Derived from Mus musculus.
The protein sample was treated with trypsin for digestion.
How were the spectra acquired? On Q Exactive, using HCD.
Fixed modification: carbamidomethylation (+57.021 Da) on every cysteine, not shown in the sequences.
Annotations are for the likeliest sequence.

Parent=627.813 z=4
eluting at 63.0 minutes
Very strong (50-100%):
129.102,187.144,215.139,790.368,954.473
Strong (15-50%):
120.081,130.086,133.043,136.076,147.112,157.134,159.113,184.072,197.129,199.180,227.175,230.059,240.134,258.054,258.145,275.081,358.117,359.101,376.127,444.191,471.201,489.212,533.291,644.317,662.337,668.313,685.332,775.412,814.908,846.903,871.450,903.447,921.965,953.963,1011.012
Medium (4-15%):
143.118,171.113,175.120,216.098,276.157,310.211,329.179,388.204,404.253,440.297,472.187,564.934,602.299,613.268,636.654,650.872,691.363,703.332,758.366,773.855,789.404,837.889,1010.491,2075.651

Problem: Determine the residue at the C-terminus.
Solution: Lysine, i.e. K.

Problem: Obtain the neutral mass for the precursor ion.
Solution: The value is 2507.223 Da, the product of (m/z − 1.00728) and 4.

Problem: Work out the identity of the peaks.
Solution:
- y1, 147.112
- y2, 276.157
- y3, 404.253
- y4, 533.291
- y5, 662.337
- y6, 775.412
- y12(2+), 790.368
- y13(2+), 846.903
- y13(3+), 564.934
- y14(2+), 903.447
- y15(2+), 953.963
- b2, 275.081
- b3, 376.127
- b4, 489.212
- b5, 602.299
- b6, 703.332
- y1-H2O, 129.102
- y1-NH3, 130.086
- y2-H2O, 258.145
- y5-H2O, 644.317
- y12-CH4SO(2+), 758.366
- y13-CH4SO(2+), 814.908
- y13-H2O(2+), 837.889
- y14-CH4SO(2+), 871.450
- b2-NH3, 258.054
- b3-H2O, 358.117
- b3-NH3, 359.101
- b4-H2O, 471.201
- b4-NH3, 472.187
- b6-H2O, 685.332
- a1, 133.043
- internal-TL-CO, 187.144
- internal-TL-H2O, 197.129
- internal-LI-CO, 199.180
- internal-TL, 215.139
- internal-NT, 216.098
- internal-LI, 227.175
- internal-NTL, 329.179

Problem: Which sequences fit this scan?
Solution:
  CNTLITLIERENM[Oxidation]ELEEKEK [0.99]

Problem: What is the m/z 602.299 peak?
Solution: Assignment for m/z 602.299: b5, i.e. the first 5 residues (CNTLI), charge 1+.

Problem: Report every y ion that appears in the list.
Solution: y1, y2, y3, y4, y5, y6, y12, y13, y14 and y15.

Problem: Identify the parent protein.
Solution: SWI/SNF-related matrix-associated actin-dependent regulator of chromatin subfamily A member 5 (Smarca5, Q91ZW3), residues 1000 to 1019.

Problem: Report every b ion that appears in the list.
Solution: b2, b3, b4, b5 and b6.